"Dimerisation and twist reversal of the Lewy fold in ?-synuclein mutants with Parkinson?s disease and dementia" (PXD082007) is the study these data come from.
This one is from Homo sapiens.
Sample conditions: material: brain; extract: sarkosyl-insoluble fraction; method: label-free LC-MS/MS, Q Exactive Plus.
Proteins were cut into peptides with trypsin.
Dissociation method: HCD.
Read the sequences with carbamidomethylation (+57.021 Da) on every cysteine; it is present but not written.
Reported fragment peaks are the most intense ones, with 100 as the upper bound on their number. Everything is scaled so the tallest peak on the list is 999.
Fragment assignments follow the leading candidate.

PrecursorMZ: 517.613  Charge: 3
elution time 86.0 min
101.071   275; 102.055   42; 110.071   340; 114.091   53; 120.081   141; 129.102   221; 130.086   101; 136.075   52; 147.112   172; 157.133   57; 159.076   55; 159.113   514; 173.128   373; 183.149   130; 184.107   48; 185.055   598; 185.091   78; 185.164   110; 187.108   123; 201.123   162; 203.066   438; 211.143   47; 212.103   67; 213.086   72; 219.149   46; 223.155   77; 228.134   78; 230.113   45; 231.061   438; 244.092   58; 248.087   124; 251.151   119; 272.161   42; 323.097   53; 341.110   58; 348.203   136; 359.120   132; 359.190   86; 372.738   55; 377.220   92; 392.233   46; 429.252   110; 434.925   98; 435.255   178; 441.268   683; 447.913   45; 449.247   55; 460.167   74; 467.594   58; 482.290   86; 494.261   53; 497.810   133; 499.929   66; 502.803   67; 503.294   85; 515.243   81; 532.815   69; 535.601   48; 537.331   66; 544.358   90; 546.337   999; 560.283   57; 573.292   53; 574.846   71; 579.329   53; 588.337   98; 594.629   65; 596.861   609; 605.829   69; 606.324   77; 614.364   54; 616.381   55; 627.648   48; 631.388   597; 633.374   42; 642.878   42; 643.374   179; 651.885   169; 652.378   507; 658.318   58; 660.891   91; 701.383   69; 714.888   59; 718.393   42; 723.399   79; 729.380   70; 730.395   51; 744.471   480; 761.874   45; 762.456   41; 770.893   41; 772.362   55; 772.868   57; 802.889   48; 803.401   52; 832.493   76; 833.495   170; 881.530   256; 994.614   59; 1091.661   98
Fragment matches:
147.112	y1 +K
159.113	y3^2 +LG
544.358	y5 +AR
631.388	y6 +S
744.471	y7 +I
372.738	y7^2
881.530	y8 +H
441.268	y8^2
994.614	y9 +L
497.810	y9^2
1091.661	y10 +P
546.337	y10^2
596.861	y11^2 +T
660.891	y12^2 +Q
231.061	b2 +DD
359.120	b3 +Q
460.167	b4 +T
129.102	y1-H2O
130.086	y1-NH3
187.108	y2-NH3
614.364	y6-NH3
537.331	y10-H2O^2
651.885	y12-H2O^2
652.378	y12-NH3^2
341.110	b3-H2O
203.066	a2
159.076	int(SA)
173.128	int(IS-CO)
183.149	int(PL-CO)
201.123	int(IS)
211.143	int(PL)
212.103	int(QT-H2O)
223.155	int(LH-CO)
230.113	int(QT)
244.092	int(DQ)
251.151	int(LH)
272.161	int(ISA)
348.203	int(PLH)
449.247	int(TPLH)
101.071	imm Q
110.071	imm H
Putative IDs:
* DDQTPLHISARLGK [0.99]
Mods: none
Formula: C66H111N21O22
Theoretical neutral mass: 1549.8213 Da
Share of listed intensity explained: 66%
Cleavages seen: 10 of 13
From protein: Ankyrin-3 (ANK3, Q12955)
Location: 498-511
Species: Homo sapiens
Observed mass: 1549.817 Da